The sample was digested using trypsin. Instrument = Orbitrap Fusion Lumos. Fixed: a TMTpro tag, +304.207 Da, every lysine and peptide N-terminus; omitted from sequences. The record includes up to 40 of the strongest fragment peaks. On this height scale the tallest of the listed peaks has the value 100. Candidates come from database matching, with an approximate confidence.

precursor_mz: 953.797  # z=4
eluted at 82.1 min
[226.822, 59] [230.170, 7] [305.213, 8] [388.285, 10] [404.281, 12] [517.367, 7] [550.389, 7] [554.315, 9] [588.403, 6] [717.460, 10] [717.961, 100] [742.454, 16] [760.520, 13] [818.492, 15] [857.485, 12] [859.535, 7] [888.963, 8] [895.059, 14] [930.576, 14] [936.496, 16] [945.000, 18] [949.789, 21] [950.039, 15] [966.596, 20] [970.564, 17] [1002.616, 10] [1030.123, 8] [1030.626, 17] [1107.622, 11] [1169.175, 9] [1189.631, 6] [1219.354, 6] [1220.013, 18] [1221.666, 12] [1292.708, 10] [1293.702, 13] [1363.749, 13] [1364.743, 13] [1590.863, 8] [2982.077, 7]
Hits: {"VLATEIAKPSVAAAQYNIAANHIDNVQIIR": "confident"}
Modified residues: only the fixed ones
Molecular formula: C158[13C]14H285N43[15N]4O49
Backbone bonds with an ion: 18 of 29
Precursor neutral mass: 3811.159 Da
Order not shown by the fragments: T4-E5, I6-A7, P9-V11, A14-Q15, N17-I18, N25-R30
Ion assignments: {"tag ion": 305.213, "b1": 404.281, "b2": 517.367, "y9(2+)": 554.315, "b3": 588.403, "b8(2+)": 717.961, "y6": 742.454, "b5": 818.492, "y7": 857.485, "b11(2+)": 859.535, "b12(2+)": 895.059, "b13(2+)": 930.576, "y8": 970.564, "b7": 1002.616, "b15(2+)": 1030.123, "b15(2+) 13C": 1030.626, "y9": 1107.622, "y22(2+)": 1189.631, "y10": 1221.666, "y11": 1292.708, "y11 13C": 1293.702, "y12": 1363.749, "y12 13C": 1364.743, "y14": 1590.863}